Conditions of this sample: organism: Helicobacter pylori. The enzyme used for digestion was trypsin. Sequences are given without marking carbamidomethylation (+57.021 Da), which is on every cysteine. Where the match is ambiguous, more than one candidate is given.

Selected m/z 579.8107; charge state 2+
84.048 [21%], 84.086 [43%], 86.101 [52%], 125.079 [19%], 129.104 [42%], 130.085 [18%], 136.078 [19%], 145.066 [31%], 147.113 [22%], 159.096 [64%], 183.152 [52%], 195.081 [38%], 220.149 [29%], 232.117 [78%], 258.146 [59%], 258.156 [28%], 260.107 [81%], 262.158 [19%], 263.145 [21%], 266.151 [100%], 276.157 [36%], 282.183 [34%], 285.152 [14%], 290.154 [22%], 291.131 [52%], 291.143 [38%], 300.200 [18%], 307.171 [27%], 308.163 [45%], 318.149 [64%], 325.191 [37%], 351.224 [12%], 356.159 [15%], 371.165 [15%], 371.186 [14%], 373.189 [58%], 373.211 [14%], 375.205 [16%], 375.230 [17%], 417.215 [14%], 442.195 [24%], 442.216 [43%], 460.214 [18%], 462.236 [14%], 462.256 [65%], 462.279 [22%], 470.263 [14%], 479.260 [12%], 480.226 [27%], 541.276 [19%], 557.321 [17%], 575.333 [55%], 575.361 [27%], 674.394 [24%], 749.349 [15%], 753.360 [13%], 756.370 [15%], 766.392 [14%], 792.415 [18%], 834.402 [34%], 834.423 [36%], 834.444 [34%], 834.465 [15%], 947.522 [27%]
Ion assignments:
147.113: y1
276.157: y2
375.230: y3
462.256: y4
575.333: y5
674.394: y6
834.444: y7
947.522: y8
325.191: b3
129.104: y1-H2O
130.085: y1-NH3
258.146: y2-H2O
557.321: y5-H2O
195.081: b2-NH3
307.171: b3-H2O
308.163: b3-NH3
766.392: b7-H2O
373.189: int(ICV)
Peptide call: NPICVISVEK
Posterior probability: 0.99
Chemical formula: C50H87N13O16S
Calculated mass: 1157.6114 Da
Matched intensity: 32%
Source protein: Uncharacterized protein HP_0396 (HP_0396, O25157)
Residues: 488-497
Taxon: Helicobacter pylori
Residues the ladder does not order: N1-P2